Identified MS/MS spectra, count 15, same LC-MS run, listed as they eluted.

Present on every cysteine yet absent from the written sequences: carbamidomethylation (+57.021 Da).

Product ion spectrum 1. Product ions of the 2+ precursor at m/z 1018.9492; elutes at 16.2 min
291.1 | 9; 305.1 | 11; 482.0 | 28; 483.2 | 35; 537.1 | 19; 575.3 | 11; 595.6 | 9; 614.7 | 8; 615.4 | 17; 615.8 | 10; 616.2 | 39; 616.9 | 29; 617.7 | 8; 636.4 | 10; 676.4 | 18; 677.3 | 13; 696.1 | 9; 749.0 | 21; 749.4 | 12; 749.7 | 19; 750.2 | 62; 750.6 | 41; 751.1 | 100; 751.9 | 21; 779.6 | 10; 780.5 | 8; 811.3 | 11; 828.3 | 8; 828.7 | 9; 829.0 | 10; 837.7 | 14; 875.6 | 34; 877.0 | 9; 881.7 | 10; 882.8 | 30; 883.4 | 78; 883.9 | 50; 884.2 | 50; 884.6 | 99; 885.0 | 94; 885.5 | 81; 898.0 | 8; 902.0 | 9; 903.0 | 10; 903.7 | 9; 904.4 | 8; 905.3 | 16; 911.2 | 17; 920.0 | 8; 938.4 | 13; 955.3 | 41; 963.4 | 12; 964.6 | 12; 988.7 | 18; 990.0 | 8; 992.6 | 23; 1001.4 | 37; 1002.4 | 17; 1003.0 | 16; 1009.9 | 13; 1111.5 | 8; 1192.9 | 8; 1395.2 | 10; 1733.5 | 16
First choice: SNSGDNNNRDGDDGSVKSAK (90%)
Modifications: none
Mass error: +2.3 ppm
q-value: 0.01
Order not shown by the fragments: S1-N6, N7-D10, G11-D13, G14-K17, S18-K20
Identified fragments: y3 at 305.1; y7 at 676.4; y10 at 963.4; b6 at 575.3; p-H2O(2+) at 1009.9

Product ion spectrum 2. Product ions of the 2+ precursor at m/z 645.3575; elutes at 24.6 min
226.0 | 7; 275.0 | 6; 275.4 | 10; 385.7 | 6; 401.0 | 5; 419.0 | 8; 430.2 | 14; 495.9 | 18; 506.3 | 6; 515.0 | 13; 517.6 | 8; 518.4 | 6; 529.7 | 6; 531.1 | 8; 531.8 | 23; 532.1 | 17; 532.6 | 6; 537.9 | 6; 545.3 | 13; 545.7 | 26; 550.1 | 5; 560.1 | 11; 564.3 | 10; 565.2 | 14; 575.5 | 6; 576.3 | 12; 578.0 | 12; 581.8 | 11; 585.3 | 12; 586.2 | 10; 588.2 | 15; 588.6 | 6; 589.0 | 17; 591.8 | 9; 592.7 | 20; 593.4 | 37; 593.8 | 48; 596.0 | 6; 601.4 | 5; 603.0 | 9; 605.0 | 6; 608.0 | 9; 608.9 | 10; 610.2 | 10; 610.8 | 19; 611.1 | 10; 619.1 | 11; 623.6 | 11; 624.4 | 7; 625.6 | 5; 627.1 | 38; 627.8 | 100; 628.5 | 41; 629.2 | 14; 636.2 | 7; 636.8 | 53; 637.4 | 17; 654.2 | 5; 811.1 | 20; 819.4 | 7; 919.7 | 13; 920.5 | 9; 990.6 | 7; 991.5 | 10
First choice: SLVATENSKVNK (99%)
Modifications: none
Mass error: +1.4 ppm
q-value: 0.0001
Order not shown by the fragments: S1-L2, T5-E6, S8-K12
Identified fragments: y5 at 575.5; y8 at 919.7; y9 at 990.6; y9(2+) at 495.9; y10(2+) at 545.3; b6 at 601.4; p-H2O(2+) at 636.8

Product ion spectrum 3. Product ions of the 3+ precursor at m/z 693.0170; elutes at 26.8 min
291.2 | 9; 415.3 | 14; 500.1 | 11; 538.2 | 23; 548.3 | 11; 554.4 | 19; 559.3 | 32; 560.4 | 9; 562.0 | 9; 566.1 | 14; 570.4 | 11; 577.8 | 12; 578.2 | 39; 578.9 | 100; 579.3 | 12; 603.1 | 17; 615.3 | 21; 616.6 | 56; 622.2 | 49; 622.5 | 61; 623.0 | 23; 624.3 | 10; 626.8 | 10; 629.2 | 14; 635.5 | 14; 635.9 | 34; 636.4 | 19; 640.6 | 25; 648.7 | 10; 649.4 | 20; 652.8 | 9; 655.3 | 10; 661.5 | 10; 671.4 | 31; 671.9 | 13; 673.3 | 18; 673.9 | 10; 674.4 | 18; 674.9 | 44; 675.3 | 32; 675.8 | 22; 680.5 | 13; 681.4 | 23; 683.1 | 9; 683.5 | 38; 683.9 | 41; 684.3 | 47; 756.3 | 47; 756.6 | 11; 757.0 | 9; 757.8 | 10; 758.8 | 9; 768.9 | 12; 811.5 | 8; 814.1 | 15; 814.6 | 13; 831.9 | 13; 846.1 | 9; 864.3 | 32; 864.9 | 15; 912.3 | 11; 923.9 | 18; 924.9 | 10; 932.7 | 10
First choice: LVHTDPQREEEVTQPGNK (90%)
Modifications: none
Mass error: +2.7 ppm
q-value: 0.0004
Order not shown by the fragments: L1-V2, P6-Q14, P15-K18
Identified fragments: y4 at 415.3; y13(2+) at 756.3; y14(2+) at 814.1; y15(2+) at 864.3; y16(3+) at 622.5; b14(2+) at 831.9; b5-H2O at 548.3; y10(2+) or b5 at 566.1

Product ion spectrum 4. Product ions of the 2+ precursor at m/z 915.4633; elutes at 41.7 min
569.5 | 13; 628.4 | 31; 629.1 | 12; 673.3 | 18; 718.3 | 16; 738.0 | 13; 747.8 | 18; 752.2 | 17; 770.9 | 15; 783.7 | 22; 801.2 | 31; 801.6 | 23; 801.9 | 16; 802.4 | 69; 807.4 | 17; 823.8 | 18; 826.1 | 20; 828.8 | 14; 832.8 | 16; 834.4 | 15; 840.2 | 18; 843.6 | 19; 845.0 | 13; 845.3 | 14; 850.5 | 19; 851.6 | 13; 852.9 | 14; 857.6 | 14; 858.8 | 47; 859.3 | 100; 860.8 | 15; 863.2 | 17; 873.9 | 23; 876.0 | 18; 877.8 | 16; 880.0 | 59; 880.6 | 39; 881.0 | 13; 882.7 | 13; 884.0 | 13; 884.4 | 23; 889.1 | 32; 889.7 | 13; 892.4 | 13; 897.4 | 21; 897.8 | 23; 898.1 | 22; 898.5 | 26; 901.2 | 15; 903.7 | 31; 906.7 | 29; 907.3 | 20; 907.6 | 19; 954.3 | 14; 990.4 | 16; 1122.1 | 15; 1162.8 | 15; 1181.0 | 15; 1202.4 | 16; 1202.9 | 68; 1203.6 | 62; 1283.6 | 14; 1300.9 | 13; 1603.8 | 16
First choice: NIGLDDPDTSEKGLVEK (90%)
Modifications: none
Mass error: +3.6 ppm
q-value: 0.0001
Protein's organism: Arabidopsis thaliana
Order not shown by the fragments: G3-D6, P7-D8, K12-K17
Identified fragments: y6 at 673.3; y7 at 802.4; y8 at 889.7; y9 at 990.4; y11 at 1202.9; y15(2+) at 801.9; y16(2+) at 858.8; b6 at 628.4; b8 at 840.2; p-H2O(2+) at 906.7

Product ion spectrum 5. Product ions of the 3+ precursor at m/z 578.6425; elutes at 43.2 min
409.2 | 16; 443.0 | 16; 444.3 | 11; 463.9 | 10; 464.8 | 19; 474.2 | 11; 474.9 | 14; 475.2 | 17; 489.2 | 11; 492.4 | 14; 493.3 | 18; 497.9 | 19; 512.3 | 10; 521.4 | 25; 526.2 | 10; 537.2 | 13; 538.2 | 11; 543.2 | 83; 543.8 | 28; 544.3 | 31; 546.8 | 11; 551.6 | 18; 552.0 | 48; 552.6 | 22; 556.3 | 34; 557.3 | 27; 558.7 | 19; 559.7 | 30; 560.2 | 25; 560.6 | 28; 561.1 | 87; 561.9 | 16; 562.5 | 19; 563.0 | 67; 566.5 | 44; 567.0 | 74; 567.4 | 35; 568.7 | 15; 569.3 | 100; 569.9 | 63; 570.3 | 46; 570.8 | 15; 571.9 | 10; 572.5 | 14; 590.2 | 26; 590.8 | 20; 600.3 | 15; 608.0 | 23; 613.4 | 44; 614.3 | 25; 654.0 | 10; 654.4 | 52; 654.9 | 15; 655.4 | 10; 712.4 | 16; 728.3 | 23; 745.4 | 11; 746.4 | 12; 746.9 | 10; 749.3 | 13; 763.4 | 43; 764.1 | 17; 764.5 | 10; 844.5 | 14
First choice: AHADKLLHVMEGVSAR (90%)
Modifications: none
Mass error: +0.8 ppm
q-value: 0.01
Order not shown by the fragments: A1-H2, A3-E11, G12-R16
Identified fragments: y5 at 489.2; y14(2+) at 763.4; y9(2+) or b9(2+) at 493.3; y7 or b7 at 749.3

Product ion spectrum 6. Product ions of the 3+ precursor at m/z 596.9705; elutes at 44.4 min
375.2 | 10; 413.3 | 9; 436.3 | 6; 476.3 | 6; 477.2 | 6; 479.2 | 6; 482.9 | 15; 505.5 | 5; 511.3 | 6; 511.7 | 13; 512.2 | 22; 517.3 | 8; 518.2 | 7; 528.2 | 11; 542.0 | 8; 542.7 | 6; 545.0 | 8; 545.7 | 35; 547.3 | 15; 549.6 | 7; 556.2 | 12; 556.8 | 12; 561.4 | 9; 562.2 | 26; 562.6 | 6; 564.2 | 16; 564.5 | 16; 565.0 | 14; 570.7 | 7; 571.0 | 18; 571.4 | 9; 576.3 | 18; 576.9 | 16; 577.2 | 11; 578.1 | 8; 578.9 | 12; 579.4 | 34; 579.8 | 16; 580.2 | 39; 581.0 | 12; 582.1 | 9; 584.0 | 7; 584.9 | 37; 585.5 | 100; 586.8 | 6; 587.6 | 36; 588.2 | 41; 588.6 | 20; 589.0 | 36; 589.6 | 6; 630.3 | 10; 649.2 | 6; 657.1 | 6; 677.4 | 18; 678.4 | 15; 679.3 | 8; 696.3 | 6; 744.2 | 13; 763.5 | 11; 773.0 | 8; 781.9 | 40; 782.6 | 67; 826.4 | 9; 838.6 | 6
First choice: ILTERGYMFTTTAER (99%)
Modifications: none
Mass error: +1.1 ppm
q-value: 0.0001
Order not shown by the fragments: T3-R5, G6-M8, F9-T11, A13-R15
Identified fragments: y3 at 375.2; y4 at 476.3; y7(2+) at 413.3; y10(2+) at 589.0; y13(2+) at 781.9; y14(2+) at 838.6; b8(2+) at 482.9

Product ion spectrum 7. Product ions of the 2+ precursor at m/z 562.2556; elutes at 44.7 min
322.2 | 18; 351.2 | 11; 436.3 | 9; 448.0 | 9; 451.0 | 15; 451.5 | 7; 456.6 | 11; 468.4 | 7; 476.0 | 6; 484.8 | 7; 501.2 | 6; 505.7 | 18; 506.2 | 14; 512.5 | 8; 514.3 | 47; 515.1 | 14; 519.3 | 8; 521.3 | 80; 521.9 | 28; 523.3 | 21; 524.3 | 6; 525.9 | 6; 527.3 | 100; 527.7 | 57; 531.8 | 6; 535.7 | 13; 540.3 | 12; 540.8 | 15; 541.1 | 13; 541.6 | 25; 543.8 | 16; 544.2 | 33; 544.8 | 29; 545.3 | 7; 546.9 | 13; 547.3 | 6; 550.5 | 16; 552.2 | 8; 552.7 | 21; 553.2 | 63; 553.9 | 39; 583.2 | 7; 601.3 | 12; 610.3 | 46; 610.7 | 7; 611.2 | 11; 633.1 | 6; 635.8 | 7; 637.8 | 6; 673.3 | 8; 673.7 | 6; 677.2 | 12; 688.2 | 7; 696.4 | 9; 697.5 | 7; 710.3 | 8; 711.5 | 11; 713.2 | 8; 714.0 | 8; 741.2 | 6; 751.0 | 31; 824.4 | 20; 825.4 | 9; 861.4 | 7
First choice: [Acetyl]-AGEDVSSNFR (99%)
Modifications: acetylation on the N-terminus
Mass error: +2.2 ppm
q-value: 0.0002
Order not shown by the fragments: G2-E3, D4-V5, F9-R10
Identified fragments: y2 at 322.2; y3 at 436.3; y4 at 523.3; y5 at 610.3; y7 at 824.4; y9(2+) at 505.7; b5 at 514.3; b6 at 601.3; b7 at 688.2; b6-H2O at 583.2; p-H2O(2+) at 553.2; b5 M+1 at 515.1; y4 M+1 at 524.3; y7 M+1 at 825.4

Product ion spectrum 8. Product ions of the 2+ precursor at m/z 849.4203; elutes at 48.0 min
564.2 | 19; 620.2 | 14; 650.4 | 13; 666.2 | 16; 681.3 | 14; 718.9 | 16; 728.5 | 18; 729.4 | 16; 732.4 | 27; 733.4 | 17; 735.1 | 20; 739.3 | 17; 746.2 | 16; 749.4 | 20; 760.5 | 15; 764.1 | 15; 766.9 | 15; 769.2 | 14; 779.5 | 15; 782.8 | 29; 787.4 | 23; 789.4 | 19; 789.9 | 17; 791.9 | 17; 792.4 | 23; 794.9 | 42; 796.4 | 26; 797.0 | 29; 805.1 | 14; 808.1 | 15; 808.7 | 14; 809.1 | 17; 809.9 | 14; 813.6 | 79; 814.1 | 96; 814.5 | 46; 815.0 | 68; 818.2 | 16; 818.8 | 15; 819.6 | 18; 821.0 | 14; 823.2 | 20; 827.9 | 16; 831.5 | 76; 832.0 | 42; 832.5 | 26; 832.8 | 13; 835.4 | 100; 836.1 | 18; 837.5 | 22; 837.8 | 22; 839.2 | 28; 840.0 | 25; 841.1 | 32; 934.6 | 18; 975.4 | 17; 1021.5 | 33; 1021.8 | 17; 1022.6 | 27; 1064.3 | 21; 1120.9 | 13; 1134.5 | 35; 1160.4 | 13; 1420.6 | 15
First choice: TGEYLLSVSQDQTTR (90%)
Modifications: none
Mass error: -0.4 ppm
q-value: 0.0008
Order not shown by the fragments: T1-L5, S9-Q10, D11-R15
Identified fragments: y5 at 620.2; y7 at 835.4; y8 at 934.6; y9 at 1021.5; y10 at 1134.5; b5 at 564.2

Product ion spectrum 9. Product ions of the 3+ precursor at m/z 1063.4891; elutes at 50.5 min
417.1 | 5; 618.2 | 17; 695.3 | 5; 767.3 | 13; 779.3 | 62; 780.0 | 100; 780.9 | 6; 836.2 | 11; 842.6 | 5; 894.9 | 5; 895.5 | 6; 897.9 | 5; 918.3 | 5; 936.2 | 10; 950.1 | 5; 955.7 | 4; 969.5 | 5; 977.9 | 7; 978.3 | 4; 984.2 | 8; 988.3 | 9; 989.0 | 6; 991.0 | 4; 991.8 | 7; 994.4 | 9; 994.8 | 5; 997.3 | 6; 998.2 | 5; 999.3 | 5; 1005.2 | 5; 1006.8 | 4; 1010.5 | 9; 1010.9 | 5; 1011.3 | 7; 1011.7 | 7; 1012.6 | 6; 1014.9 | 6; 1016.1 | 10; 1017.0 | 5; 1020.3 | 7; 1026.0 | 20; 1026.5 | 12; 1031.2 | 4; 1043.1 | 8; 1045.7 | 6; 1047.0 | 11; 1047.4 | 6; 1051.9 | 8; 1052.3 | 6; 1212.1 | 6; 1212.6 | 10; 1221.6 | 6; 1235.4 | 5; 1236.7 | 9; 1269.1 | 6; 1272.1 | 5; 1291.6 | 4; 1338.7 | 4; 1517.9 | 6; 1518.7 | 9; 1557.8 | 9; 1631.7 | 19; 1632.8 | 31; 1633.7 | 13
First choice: QQPPAGSTPSQQFYNPPQPQPSMYDGAGGR (90%)
Modifications: none
Mass error: +1.2 ppm
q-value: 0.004
Order not shown by the fragments: Q1-T8, P9-Q12, F13-Y14, P16-Q18, P21-M23, Y24-D25, G26-R30
Identified fragments: y5 at 417.1; y7 at 695.3; y10 at 1010.5; y12 at 1235.4; y12(2+) at 618.2; y15 at 1557.8; y15(2+) at 779.3; y16(2+) at 836.2; y18(2+) at 991.8; b8 at 767.3; b14 at 1517.9; b15 at 1631.7; b19(2+) at 1026.0

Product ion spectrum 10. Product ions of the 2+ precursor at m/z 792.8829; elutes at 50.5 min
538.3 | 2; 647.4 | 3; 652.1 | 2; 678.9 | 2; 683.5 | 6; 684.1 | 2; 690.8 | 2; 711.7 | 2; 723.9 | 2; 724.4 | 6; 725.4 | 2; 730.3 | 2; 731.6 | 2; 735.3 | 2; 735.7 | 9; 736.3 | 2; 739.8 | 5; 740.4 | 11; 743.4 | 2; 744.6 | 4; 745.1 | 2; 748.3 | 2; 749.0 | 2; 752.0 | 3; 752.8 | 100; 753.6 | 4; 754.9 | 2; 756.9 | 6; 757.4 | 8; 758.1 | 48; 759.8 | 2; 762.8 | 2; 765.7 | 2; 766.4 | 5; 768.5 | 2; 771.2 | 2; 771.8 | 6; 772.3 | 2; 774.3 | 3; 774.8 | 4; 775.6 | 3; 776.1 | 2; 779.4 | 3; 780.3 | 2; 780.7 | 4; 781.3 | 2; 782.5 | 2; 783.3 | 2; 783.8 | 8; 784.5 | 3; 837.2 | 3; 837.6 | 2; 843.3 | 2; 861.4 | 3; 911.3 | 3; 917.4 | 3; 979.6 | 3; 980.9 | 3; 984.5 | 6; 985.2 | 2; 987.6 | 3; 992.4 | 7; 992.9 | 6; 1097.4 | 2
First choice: AADETLFLCSTASAK (90%)
Modifications: only the fixed ones
Mass error: +0.7 ppm
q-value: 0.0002
Order not shown by the fragments: A1-L6, F7-L8, C9-K15
Identified fragments: y7 at 724.4; y9 at 984.5; b8 at 861.4; b7-H2O at 730.3; p-H2O(2+) at 783.8; y7 M+1 at 725.4

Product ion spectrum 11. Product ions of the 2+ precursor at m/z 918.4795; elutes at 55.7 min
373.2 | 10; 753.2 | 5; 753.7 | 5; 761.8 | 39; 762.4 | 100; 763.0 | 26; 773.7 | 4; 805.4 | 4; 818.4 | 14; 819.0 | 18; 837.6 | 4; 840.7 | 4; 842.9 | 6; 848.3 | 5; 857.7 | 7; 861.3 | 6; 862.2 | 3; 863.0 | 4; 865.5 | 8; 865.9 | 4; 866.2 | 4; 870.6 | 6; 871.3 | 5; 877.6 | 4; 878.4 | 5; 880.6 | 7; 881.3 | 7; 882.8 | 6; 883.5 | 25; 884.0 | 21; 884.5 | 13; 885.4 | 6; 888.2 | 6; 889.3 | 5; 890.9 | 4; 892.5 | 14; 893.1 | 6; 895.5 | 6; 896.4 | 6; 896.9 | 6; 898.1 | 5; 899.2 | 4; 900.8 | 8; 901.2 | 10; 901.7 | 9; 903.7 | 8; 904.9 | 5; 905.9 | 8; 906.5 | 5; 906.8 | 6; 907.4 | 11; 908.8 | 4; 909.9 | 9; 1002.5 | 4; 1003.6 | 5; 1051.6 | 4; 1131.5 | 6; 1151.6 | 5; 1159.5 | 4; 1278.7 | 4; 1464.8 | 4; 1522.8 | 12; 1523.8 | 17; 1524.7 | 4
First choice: SIIPFFENQMQKPTR (99%)
Modifications: none
Mass error: +2.4 ppm
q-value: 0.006
Order not shown by the fragments: S1-I2, P4-F5, N8-K12, P13-R15
Identified fragments: y3 at 373.2; y8 at 1002.5; y9 at 1131.5; y10 at 1278.7; y12 at 1522.8; y12(2+) at 762.4; y13(2+) at 818.4; y7-NH3 at 871.3

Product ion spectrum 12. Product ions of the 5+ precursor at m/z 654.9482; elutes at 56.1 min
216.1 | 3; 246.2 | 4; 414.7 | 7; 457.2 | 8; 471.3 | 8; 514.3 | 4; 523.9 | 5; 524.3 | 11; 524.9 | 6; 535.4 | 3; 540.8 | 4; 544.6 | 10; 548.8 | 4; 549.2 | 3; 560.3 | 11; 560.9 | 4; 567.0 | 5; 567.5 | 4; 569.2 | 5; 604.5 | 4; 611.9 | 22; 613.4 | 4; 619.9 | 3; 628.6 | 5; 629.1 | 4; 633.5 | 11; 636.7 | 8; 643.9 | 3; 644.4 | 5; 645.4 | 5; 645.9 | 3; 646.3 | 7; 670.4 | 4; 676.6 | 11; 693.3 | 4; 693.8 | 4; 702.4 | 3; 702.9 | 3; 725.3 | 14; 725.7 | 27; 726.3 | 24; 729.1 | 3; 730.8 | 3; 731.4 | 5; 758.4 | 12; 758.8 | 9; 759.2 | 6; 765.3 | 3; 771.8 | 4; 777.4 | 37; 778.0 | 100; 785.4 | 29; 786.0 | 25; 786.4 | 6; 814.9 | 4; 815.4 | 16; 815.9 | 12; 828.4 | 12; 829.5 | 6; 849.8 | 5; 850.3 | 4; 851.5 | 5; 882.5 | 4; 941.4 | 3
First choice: SKPETGEVIGVFESLQPSDTDLGAKVPKDVK (90%)
Modifications: none
Mass error: +0.5 ppm
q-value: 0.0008
Order not shown by the fragments: S1-K2, P3-V8, S14-Q16, P17-D29, V30-K31
Identified fragments: y2 at 246.2; y15(2+) at 785.4; y15(3+) at 524.3; y18(3+) at 633.5; y19(3+) at 676.6; y20(3+) at 725.7; y21(3+) at 758.4; y22(3+) at 777.4; y23(3+) at 815.4; b2 at 216.1; b8 at 828.4; b16(2+) at 851.5; b8 M+1 at 829.5

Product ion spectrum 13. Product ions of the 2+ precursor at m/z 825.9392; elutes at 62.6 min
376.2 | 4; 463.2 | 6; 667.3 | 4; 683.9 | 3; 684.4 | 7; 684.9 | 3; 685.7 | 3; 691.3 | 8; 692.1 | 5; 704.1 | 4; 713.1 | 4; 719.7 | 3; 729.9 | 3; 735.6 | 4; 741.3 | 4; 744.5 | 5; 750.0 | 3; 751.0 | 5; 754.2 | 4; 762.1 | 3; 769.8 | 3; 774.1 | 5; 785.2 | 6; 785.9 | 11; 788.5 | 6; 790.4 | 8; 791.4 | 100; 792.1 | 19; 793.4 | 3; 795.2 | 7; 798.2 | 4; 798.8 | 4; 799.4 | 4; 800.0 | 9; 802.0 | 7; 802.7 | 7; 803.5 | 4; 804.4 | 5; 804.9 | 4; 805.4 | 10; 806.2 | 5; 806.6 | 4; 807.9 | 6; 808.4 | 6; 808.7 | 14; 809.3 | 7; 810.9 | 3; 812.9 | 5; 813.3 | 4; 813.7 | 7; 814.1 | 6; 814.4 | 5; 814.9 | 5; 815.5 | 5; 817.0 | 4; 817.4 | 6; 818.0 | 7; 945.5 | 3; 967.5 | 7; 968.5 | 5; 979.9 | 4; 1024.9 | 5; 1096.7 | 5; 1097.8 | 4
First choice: LLTNLEYLDLSSNR (90%)
Modifications: none
Mass error: +0.8 ppm
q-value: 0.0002
Order not shown by the fragments: L1-E6, D9-L10, S12-R14
Identified fragments: y3 at 376.2; y4 at 463.2; y6 at 691.3; y7 at 804.4; y8 at 967.5; b6 at 684.4; b6-NH3 at 667.3; y8 M+1 at 968.5

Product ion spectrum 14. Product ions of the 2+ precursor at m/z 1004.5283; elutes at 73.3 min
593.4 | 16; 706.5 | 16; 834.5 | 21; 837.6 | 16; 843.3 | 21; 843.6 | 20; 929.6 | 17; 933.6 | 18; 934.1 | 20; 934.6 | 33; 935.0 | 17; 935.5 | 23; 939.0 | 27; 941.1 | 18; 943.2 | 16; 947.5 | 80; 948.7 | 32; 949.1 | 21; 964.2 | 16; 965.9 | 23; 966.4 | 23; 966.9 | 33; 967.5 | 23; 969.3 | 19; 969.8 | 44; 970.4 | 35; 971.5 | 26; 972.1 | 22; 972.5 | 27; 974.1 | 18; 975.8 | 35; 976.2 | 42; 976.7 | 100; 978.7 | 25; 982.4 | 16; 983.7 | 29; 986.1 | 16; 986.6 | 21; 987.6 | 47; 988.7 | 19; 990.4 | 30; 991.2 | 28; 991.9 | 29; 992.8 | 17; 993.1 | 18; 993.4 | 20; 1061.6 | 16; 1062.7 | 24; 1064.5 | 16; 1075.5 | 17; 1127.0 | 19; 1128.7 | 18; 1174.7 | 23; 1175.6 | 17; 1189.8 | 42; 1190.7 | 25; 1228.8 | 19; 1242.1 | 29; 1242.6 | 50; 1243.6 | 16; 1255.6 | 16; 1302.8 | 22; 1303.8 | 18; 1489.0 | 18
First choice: CSDLTELQQVQILFVSK (90%)
Modifications: only the fixed ones
Mass error: +3.7 ppm
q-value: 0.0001
Order not shown by the fragments: C1-L7, Q11-I12, L13-K17
Identified fragments: y5 at 593.4; y7 at 834.5; y8 at 933.6; y9 at 1061.6; y10 at 1189.8; b8 at 947.5; b9 at 1075.5; b10 at 1174.7; b8-H2O at 929.6; y6 or b6 at 706.5; y11 or b11 at 1302.8; b10 M+1 at 1175.6; y10 M+1 at 1190.7

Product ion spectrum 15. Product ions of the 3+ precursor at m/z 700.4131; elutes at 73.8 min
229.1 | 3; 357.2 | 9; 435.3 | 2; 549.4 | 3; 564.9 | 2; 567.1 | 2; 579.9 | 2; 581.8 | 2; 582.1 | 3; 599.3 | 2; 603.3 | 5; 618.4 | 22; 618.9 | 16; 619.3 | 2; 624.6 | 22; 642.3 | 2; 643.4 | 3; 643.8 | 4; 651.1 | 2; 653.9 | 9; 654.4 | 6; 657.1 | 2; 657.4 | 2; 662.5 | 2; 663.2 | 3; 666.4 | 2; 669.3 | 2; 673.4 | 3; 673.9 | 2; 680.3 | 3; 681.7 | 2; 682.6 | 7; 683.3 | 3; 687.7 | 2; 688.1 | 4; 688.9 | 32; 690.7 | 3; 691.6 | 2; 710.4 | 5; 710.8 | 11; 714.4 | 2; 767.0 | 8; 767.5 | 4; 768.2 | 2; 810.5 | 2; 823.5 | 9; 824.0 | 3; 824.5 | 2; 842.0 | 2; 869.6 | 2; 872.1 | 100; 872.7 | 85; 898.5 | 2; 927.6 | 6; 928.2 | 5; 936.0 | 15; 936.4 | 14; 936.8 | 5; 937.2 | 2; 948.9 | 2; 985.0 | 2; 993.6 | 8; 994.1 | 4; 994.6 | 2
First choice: LDQPIILTGFSTLNKLLGR (90%)
Modifications: none
Mass error: +1.2 ppm
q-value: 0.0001
Order not shown by the fragments: G9-T12, L13-R19
Identified fragments: y11(2+) at 603.3; y12(2+) at 653.9; y13(2+) at 710.8; y14(2+) at 767.0; y15(2+) at 823.5; y16(2+) at 872.1; y17(2+) at 936.0; y17(3+) at 624.6; y18(2+) at 993.6; b2 at 229.1; b3 at 357.2; b6 at 680.3; b12(2+) at 643.8; b6-H2O at 662.5

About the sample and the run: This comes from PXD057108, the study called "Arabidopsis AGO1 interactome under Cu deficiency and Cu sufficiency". Origin (species): Arabidopsis thaliana. Peptides were generated by digestion with trypsin. Peptides were fragmented with CID and the spectra were recorded on Orbitrap Fusion. Fragment tolerance: 0.5 m/z.